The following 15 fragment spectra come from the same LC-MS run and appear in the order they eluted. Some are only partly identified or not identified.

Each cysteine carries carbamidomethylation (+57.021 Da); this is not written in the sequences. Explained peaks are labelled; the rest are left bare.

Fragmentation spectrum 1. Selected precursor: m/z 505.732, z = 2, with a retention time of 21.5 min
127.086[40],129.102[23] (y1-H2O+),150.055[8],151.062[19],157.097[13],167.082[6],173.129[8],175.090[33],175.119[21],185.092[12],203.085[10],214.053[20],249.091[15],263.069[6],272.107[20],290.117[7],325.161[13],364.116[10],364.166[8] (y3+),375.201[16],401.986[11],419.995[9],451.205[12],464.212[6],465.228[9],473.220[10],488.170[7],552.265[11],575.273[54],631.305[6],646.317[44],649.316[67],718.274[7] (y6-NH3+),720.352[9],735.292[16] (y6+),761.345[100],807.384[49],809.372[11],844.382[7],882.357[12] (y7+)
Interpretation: KFCPNCGK (90%)
Elemental formula: C42H67N13O12S2; Theoretical neutral mass: 1009.4474 Da; Order not fixed by the main ion series: C3-N5, C6-K8
Likely co-fragmented peptide: TM(+15.99)DAAEAER [z=2] - y1+ 175.119, b2+ 249.091, b3+ 364.116, y3+ 375.201, y6+ 646.317, y7+ 761.345

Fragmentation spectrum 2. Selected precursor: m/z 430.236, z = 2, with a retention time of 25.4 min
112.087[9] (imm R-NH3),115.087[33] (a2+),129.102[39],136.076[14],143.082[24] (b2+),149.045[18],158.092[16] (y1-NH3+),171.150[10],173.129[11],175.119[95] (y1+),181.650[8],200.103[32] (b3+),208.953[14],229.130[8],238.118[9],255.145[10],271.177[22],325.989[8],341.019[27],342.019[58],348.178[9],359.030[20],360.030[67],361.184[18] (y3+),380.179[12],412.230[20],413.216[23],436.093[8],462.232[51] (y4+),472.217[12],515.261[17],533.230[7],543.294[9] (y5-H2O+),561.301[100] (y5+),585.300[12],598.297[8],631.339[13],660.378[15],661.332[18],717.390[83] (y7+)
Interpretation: AAGVVTGER (99%)
Elemental formula: C35H62N12O13; Theoretical neutral mass: 858.4559 Da; Order not fixed by the main ion series: G7-E8

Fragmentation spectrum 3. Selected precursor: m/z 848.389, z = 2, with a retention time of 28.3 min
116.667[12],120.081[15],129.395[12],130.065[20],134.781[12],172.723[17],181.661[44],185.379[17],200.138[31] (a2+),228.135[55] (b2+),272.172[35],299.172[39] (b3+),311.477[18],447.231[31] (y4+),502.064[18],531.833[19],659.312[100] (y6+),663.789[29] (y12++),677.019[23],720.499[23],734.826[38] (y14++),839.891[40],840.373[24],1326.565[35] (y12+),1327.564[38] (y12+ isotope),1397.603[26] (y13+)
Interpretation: NLAAGTDEQHPDSQGR (90%)
Elemental formula: C67H106N24O28; Theoretical neutral mass: 1694.7608 Da; Order not fixed by the main ion series: N1-L2, G5-H10, P11-D12, S13-R16

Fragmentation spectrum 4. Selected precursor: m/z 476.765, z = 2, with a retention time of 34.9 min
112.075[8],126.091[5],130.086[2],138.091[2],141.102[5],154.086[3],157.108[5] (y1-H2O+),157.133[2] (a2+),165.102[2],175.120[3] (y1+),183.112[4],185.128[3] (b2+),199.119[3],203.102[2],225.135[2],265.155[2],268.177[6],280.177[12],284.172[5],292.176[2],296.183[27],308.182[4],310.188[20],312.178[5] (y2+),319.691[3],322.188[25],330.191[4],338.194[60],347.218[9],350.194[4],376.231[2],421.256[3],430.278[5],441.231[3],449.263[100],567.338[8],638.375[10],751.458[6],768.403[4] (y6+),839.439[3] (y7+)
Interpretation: IAEVIDHR (85%); else IALDVEHR (5%)
Elemental formula: C41H69N13O13; Theoretical neutral mass: 951.5138 Da; Order not fixed by the main ion series: E3-D6
Likely co-fragmented peptide: TTIAHAIAR [z=2] - b2+ 203.102, y4+ 430.278, y5+ 567.338, y6+ 638.375, y7+ 751.458

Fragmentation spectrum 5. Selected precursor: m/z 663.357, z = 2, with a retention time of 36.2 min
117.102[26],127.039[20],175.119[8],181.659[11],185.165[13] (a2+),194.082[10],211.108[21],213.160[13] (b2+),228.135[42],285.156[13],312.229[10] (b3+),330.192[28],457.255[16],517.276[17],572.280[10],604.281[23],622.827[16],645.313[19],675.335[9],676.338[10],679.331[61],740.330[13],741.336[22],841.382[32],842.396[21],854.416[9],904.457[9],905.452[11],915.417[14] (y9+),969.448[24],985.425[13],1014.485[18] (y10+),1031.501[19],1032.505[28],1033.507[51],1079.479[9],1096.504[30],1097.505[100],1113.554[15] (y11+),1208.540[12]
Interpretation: IVVVSSGTHDPSK (90%)
Elemental formula: C57H96N16O20; Theoretical neutral mass: 1324.6987 Da; Order not fixed by the main ion series: I1-V2, S5-K13

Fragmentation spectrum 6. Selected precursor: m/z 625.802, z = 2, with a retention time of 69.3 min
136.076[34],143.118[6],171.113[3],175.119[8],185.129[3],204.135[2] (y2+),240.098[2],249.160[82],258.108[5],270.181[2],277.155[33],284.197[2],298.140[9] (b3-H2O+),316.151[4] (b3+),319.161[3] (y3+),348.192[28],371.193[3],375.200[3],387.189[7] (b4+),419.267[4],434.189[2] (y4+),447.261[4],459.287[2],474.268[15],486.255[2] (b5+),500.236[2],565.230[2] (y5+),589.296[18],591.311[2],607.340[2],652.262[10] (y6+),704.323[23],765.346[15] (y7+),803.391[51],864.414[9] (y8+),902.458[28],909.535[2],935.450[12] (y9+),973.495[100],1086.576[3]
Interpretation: DSIAVISMDDGK (90%)
Elemental formula: C51H87N13O21S; Theoretical neutral mass: 1249.5860 Da; Order not fixed by the main ion series: D1-I3, G11-K12
Likely co-fragmented peptide: YIAVVDDVAER [z=2] - y1+ 175.119, b2+ 277.155, b3+ 348.192, y3+ 375.200, b4+ 447.261, y4+ 474.268, y5+ 589.296, y6+ 704.323, y7+ 803.391, y8+ 902.458, y9+ 973.495, y10+ 1086.576

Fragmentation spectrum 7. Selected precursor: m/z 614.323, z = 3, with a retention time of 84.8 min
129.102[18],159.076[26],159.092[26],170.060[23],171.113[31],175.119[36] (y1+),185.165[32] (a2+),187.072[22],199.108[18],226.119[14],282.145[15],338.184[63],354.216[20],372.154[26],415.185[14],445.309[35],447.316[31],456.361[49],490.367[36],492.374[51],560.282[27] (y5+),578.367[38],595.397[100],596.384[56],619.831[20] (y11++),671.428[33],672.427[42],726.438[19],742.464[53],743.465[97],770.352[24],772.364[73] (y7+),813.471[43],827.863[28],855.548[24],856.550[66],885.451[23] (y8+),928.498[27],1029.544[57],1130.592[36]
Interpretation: IVQFDPQKLPDGQAER (90%)
Elemental formula: C81H129N23O26; Theoretical neutral mass: 1839.9479 Da; Order not fixed by the main ion series: I1-D5, P6-K8, P10-D11, G12-E15

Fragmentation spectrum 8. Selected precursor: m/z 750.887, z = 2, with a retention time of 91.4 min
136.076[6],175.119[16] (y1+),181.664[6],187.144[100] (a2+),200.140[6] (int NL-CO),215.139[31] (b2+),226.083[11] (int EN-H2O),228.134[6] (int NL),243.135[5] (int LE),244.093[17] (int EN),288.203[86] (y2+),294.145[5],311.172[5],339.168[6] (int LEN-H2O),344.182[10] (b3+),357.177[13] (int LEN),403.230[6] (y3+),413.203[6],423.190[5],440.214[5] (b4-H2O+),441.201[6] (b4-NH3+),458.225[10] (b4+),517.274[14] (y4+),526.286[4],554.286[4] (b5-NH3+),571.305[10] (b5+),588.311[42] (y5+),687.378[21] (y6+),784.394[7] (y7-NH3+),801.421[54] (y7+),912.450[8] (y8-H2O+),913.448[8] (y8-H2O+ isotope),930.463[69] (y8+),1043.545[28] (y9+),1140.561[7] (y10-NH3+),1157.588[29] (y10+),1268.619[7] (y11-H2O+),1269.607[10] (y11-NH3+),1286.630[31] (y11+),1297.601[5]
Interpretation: TLENLENVANDIR (99%)
Elemental formula: C62H105N19O24; Theoretical neutral mass: 1499.7580 Da; Order not fixed by the main ion series: T1-L2

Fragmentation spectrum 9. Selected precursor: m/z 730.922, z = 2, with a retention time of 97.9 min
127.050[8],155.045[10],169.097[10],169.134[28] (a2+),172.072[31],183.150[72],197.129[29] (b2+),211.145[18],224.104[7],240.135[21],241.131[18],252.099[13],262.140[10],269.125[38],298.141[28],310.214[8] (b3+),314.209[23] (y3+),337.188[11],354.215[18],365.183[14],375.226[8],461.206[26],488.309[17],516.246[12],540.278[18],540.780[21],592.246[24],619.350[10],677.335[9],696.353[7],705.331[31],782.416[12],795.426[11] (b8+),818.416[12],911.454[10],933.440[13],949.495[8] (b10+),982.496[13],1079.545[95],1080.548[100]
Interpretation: VPIVAGEEPGVVPVV (90%)
Elemental formula: C68H113N15O20; Theoretical neutral mass: 1459.8286 Da; Order not fixed by the main ion series: V1-P2, V4-E8, P9-G10, P13-V15
Likely co-fragmented peptide: GNPLPAEYMLLDK [z=2] - b2+ 172.072, y2+ 262.140, b3+ 269.125, y3+ 375.226, y4+ 488.309, y5+ 619.350, y6+ 782.416, y7+ 911.454, y8+ 982.496, y9+ 1079.545

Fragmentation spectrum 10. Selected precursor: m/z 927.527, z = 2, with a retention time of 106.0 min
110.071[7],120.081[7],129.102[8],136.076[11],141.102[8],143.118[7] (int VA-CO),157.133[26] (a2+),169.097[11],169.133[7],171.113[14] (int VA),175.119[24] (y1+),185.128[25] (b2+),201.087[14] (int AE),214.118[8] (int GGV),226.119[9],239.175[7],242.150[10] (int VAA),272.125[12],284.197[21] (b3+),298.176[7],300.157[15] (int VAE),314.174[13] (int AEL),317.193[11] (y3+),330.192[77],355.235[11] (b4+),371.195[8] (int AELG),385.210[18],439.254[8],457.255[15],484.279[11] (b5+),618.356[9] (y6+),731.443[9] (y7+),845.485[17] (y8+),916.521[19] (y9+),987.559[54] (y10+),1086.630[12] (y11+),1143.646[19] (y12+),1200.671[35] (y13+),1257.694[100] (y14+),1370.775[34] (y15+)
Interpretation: ALVAELGGGVAANITSIAAR (99%)
Elemental formula: C80H140N24O26; Theoretical neutral mass: 1853.0371 Da; Order not fixed by the main ion series: A1-L2, T15-I17

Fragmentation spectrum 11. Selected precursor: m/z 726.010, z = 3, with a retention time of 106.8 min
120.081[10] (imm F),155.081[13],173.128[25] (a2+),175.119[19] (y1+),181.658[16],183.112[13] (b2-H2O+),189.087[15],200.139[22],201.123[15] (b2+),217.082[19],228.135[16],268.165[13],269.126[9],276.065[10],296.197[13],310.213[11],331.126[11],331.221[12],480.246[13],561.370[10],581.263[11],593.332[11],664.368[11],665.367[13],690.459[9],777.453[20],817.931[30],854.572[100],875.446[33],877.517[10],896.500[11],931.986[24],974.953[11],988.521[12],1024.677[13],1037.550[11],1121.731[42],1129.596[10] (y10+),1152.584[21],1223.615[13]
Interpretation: SLDCVDDELAGSAHFVWVR (60%)
Likely co-fragmented peptide: SENPGLPVLLLTAK [z=2] - b2+ 217.082, b3+ 331.126, y8+ 854.572, y10+ 1024.677, y11+ 1121.731

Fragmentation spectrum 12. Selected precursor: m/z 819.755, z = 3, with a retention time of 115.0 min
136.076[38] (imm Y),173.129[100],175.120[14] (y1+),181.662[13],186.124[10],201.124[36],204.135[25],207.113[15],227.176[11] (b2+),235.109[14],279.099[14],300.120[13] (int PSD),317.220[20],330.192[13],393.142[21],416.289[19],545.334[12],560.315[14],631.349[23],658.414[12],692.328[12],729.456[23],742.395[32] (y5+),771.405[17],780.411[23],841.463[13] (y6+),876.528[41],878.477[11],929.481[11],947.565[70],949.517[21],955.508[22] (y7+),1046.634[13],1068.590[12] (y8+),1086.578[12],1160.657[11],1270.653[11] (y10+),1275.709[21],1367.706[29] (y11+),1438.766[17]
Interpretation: IILACGFDSIPSDLNVYQLYR (90%)
Elemental formula: C112H173N27O33S; Theoretical neutral mass: 2456.2410 Da; Order not fixed by the main ion series: L3-I10, S12-D13, Y17-Y20
Likely co-fragmented peptide: TVYDNVAFALEVIGK [z=2] - b2+ 201.124, y2+ 204.135, y3+ 317.220, y4+ 416.289, y5+ 545.334, b6+ 692.328, y7+ 729.456, y8+ 876.528, y9+ 947.565, y10+ 1046.634, y12+ 1275.709, y13+ 1438.766

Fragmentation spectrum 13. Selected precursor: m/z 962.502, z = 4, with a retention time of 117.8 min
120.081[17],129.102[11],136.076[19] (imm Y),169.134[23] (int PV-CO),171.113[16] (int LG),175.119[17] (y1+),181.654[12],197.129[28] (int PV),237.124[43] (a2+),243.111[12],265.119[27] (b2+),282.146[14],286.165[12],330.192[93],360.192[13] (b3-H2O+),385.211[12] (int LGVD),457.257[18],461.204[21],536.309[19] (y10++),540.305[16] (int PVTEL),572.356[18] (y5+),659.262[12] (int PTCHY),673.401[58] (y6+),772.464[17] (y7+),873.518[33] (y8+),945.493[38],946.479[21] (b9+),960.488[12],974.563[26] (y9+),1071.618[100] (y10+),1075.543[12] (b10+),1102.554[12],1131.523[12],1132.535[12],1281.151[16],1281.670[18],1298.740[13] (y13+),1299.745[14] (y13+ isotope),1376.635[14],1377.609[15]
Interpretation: TYLGVDPVTELVPVYPTCHYLMGGIPTTVTGQVLR (90%)
Elemental formula: C175H276N42O51S2; Theoretical neutral mass: 3845.9736 Da; Order not fixed by the main ion series: T1-Y2, L3-T9, L11-M22, G23-I25, G31-L34

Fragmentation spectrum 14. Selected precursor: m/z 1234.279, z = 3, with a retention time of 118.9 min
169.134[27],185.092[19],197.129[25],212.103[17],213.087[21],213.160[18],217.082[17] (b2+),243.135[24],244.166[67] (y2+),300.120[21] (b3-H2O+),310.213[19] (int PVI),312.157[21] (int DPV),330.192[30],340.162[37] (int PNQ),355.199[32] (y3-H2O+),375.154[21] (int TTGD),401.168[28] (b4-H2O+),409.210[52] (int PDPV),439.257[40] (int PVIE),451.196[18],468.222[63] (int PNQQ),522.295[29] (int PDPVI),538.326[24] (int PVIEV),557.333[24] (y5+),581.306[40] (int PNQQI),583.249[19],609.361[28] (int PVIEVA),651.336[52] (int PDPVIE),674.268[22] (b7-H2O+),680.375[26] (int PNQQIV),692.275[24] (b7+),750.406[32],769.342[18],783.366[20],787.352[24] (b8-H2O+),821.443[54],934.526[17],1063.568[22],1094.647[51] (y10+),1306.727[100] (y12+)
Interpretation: DTTTGDTLSDPNQQIVLESMTFPDPVIEVAIEPK (60%)

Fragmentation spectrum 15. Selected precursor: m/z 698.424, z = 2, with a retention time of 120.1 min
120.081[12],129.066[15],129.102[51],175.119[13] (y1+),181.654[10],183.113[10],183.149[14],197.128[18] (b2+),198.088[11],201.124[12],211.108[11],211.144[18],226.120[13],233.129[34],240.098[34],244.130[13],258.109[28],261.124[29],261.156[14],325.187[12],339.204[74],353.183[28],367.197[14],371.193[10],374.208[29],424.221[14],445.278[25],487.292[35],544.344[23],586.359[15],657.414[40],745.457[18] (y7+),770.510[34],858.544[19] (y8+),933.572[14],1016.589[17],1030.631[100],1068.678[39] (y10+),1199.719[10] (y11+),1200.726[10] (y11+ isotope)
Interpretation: VPMPIIAVSSLLR (90%)
Elemental formula: C64H114N16O16S; Theoretical neutral mass: 1394.8319 Da; Order not fixed by the main ion series: V1-P2, P4-I5, A7-L12

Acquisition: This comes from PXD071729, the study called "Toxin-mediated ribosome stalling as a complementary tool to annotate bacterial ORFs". Species sampled: Mycobacterium tuberculosis H37Rv. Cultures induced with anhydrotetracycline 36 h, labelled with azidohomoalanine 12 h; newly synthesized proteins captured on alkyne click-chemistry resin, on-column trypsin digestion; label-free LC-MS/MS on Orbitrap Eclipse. Protease: trypsin. Acquisition instrument: Orbitrap Eclipse.